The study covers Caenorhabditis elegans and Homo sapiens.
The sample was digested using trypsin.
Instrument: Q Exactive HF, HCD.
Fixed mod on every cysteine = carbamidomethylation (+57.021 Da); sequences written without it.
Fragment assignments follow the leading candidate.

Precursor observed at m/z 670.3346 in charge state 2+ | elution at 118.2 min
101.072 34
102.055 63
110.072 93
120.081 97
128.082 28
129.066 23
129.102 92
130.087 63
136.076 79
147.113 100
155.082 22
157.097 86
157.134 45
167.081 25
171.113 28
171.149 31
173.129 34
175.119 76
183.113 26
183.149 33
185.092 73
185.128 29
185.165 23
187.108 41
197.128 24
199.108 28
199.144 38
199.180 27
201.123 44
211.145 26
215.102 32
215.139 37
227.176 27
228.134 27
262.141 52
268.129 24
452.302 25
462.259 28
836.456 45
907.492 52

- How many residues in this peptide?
  A total of 13 residues.

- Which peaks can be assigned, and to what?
  147.11: y1 +K, 262.14: y2 +D, 462.26: y4 +SI, 836.46: y8, 907.49: y9 +A, 185.09: b2 +SP, 129.10: y1-H2O, 130.09: y1-NH3, 167.08: b2-H2O, 268.13: b3-H2O, 157.10: a2, 228.13: int GGL, 120.08: immonium F

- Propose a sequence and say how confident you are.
  SPTM(+15.99)AGGLFSIDK
Conf.: 99%

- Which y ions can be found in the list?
  y1, y2, y4, y8 and y9.

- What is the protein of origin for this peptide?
  Polypeptide N-acetylgalactosaminyltransferase 5 (gly-5, Q95ZJ1, Caenorhabditis elegans), residues 348 to 360.